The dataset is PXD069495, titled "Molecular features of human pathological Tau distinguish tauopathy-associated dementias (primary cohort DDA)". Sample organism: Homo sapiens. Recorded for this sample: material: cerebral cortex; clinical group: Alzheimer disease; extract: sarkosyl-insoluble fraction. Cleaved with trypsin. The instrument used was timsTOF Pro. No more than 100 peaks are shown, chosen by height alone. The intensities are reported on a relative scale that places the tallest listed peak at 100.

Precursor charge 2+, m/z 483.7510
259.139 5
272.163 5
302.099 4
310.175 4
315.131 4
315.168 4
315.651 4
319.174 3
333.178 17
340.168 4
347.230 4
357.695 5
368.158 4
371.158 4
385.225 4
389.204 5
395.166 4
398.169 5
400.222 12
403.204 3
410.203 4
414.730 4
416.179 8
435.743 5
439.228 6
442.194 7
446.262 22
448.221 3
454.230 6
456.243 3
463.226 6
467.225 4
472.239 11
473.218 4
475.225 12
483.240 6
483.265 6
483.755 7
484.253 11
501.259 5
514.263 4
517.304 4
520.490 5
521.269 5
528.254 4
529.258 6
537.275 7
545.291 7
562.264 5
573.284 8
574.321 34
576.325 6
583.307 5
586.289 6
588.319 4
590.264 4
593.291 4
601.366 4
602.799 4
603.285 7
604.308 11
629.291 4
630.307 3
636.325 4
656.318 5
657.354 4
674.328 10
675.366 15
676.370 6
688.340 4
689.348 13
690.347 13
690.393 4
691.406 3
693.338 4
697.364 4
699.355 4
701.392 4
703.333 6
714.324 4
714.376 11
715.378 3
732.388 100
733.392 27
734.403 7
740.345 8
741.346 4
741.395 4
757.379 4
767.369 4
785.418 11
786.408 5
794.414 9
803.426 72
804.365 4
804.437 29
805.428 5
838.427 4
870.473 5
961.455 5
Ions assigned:
333.178,y3+
446.262,y4+
517.304,y5+
574.321,y6+
675.366,y7+
732.388,y8+
803.426,y9+
315.168,y3-H2O+
657.354,y7-H2O+
714.376,y8-H2O+
357.695,y8-H2O++
785.418,y9-H2O+
786.408,y9-NH3+
676.370,y7+ M+1
715.378,y8-H2O+ M+1
733.392,y8+ M+1
804.437,y9+ M+1
Interpretation: YAGTGALEGK
Certainty: very strong
PTMs: none | Molecular formula: C42H67N11O15 | Intensity explained: 45% | Backbone bonds with an ion: 7 of 9 | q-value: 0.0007 | Source protein: Synaptojanin-1 (SYNJ1, O43426) | Position in protein: 440-449 | Organism: Homo sapiens